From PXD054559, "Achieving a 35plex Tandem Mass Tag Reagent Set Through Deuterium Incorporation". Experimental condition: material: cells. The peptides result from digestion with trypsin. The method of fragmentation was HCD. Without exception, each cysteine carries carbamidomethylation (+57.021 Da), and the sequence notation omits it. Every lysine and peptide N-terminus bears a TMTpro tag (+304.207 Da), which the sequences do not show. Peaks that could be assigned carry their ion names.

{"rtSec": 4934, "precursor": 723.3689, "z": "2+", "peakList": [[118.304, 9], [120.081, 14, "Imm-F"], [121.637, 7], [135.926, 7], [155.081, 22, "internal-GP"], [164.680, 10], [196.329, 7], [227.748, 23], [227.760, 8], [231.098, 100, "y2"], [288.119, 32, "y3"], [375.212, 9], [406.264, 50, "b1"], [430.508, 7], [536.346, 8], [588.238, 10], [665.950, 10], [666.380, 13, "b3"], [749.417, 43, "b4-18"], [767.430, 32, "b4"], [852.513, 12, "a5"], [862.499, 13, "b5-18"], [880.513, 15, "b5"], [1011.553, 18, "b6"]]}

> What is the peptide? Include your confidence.
1. TPYTIMFGPD	0.99